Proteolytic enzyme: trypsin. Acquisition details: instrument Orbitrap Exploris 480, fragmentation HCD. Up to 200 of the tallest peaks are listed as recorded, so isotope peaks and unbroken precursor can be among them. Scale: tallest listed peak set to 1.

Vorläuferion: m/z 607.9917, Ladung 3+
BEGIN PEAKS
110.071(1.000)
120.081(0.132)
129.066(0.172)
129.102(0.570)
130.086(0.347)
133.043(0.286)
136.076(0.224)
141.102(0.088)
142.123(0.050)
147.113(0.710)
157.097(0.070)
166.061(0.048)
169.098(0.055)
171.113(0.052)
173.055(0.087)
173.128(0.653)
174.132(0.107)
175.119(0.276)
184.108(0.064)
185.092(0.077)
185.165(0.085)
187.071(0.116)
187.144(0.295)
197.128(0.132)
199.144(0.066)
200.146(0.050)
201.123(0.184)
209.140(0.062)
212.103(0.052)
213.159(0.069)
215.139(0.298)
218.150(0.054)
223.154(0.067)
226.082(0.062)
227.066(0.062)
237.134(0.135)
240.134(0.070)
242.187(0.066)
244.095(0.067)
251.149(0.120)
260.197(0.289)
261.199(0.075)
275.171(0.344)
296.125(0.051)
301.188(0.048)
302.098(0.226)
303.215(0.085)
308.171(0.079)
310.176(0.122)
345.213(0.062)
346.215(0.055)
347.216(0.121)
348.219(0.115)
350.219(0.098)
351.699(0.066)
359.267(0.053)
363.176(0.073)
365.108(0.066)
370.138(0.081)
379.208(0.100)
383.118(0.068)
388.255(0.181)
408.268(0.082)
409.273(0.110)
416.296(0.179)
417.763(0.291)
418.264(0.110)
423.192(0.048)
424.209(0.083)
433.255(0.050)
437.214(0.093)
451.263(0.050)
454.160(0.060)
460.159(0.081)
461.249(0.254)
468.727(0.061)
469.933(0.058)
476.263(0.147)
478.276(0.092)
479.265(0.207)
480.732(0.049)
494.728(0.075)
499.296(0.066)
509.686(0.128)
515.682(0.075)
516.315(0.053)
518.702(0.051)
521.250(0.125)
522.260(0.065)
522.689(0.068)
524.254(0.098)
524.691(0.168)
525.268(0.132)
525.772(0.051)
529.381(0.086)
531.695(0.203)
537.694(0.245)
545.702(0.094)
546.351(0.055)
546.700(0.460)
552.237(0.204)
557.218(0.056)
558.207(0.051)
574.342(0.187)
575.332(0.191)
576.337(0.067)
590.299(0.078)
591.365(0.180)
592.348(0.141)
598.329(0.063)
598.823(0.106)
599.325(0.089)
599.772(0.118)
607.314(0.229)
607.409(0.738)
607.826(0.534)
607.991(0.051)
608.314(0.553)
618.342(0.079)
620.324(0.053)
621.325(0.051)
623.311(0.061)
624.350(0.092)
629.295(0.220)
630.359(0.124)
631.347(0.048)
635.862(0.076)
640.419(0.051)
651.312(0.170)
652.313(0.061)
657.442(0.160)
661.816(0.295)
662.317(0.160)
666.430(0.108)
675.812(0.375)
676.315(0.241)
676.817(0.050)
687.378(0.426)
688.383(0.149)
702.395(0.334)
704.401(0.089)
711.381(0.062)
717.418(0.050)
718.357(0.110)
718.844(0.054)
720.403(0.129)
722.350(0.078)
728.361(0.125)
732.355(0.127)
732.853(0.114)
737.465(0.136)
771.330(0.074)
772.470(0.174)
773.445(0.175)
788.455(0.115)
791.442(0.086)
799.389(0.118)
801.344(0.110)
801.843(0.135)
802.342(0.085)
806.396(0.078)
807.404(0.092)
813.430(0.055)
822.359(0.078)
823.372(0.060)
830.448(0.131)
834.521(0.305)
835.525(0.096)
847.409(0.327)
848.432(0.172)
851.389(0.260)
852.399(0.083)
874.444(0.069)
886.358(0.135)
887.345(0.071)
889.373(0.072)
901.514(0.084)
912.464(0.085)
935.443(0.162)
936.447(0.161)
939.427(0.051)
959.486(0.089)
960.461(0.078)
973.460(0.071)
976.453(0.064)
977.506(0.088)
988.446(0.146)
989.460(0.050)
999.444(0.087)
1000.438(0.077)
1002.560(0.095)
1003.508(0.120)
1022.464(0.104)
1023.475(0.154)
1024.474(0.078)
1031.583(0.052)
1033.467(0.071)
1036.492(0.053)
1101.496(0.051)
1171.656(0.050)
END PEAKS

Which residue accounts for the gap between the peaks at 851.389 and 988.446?
Gap: 137.057 | Match: histidine (H) | Residue mass: 137.059

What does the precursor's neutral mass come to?
1820.953 Da, obtained as 3 × (m/z − 1.00728).

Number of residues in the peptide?
Length: 17 residues.

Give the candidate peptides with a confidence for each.
DGELHVAEHPAGHLVLK
Certainty: near certain

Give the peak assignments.
110.071 -> H immonium; 129.102 -> y1-H2O; 130.086 -> y1-NH3; 147.113 -> y1; 173.055 -> b2; 242.187 -> y2-H2O; 260.197 -> y2; 261.199 -> y2 isotope; 302.098 -> b3; 308.171 -> HVA internal; 350.219 -> LHV internal; 359.267 -> y3; 363.176 -> HPAG internal; 379.208 -> AGHL internal; 417.763 -> y8++; 418.264 -> y8++ isotope; 437.214 -> GELH internal; 476.263 -> PAGHL internal; 479.265 -> ELHV internal; 494.728 -> b9++; 552.237 -> b5; 575.332 -> PAGHLV internal; 576.337 -> PAGHLV internal isotope; 607.991 -> precursor+++; 623.311 -> a6; 635.862 -> y12++; 651.312 -> b6; 652.313 -> b6 isotope; 666.430 -> y6; 675.812 -> b13++; 676.315 -> b13++ isotope; 676.817 -> b13++ 2nd isotope; 704.401 -> y13++; 722.350 -> b7; 732.355 -> b14++; 732.853 -> b14++ isotope; 737.465 -> y7; 834.521 -> y8; 835.525 -> y8 isotope; 851.389 -> b8; 852.399 -> b8 isotope; 988.446 -> b9; 1171.656 -> y11